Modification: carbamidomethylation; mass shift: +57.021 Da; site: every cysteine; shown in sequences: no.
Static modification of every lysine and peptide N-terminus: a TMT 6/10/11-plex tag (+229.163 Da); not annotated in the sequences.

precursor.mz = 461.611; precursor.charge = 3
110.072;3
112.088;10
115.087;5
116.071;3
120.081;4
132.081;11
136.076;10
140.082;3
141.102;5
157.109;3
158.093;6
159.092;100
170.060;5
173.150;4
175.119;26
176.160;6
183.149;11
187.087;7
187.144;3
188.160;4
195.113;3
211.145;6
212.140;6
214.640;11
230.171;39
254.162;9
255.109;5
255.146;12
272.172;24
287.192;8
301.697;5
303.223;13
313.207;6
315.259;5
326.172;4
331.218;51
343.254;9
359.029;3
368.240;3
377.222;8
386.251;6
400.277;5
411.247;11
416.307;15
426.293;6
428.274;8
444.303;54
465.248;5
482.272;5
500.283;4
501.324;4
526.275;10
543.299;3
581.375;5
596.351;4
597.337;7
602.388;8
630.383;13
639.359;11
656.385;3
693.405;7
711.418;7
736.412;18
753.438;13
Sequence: TLWPLDRPR (firm, 99%)
Mods: only the fixed ones | Formula: C61[13C]4H104N17[15N]O15 | Cleavages seen: 8 of 8 | Protein's organism: Mus musculus | Measured neutral mass: 1381.811 Da | Order not fixed by the main ion series: none
Labelled peaks:
112.088: imm(R-NH3)
157.109: y1-H2O
158.093: y1-NH3
159.092: imm(W)
175.119: y1
183.149: int. PL-CO
211.145: int. PL
214.640: y3^2+
230.171: tag ion
254.162: y2-H2O
255.146: y2-NH3
272.172: y2
303.223: a1
326.172: int. PLD
331.218: b1
377.222: y6^2+
411.247: y3-NH3
416.307: a2
426.293: b2-H2O
428.274: y3
444.303: b2
482.272: int. PLDR
526.275: y4-NH3
543.299: y4
602.388: a3
630.383: b3
639.359: y5-NH3
656.385: y5
736.412: y6-NH3
753.438: y6

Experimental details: Origin (species): Mus musculus. Conditions of this sample: material: skeletal muscle. Digestion enzyme: trypsin. The instrument was Q Exactive HF.